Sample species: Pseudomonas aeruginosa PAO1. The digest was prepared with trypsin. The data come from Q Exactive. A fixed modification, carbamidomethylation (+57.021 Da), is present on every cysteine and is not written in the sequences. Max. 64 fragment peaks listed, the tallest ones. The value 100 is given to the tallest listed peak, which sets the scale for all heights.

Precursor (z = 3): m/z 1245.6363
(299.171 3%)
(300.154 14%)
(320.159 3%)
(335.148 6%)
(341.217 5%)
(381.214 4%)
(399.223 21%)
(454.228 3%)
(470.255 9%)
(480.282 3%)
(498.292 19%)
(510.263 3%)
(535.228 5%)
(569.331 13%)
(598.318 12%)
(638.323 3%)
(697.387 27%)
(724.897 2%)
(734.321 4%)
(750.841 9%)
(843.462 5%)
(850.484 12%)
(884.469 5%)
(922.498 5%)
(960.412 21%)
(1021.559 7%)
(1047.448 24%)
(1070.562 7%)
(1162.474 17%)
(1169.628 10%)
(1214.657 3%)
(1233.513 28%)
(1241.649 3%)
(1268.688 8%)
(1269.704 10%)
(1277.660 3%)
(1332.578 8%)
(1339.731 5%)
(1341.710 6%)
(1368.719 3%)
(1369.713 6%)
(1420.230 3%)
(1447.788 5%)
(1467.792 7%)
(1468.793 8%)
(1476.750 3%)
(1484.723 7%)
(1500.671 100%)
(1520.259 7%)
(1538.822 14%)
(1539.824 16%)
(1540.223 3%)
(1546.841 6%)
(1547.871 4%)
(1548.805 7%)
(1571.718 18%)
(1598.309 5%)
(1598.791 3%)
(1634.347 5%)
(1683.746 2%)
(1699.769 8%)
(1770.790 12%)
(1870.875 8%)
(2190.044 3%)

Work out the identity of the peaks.
335.148 = y2 | 535.228 = y4 | 734.321 = y6 | 960.412 = y8 | 1047.448 = y9 | 1162.474 = y10 | 1233.513 = y11 | 1332.578 = y12 | 1500.671 = y14 | 750.841 = y14^2 | 1571.718 = y15 | 1699.769 = y16 | 1770.790 = y17 | 300.154 = b3 | 399.223 = b4 | 498.292 = b5 | 569.331 = b6 | 697.387 = b7 | 922.498 = b10 | 1021.559 = b11 | 1447.788 = b15 | 1546.841 = b16 | 381.214 = b4-H2O | 480.282 = b5-H2O | 299.171 = internal-VAQ | 320.159 = internal-VGY | 341.217 = internal-QLV | 454.228 = internal-PAVAD | 510.263 = internal-PGAVGQ

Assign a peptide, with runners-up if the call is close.
EAVVVAQPGAVGQQLVGYVVAQAPAVADSPEAQAECR
ID confidence: very strong, 99%

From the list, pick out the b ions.
b3, b4, b5, b6, b7, b10, b11, b15 and b16.

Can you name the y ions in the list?
y2, y4, y6, y8, y9, y10, y11, y12, y14, y15, y16 and y17.

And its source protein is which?
Probable non-ribosomal peptide synthetase (PA2402, Q9I179), residues 4965 to 5001.

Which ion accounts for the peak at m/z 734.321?
The peak at m/z 734.321 belongs to y6, i.e. the last 6 residues (AQAECR), charge 1+.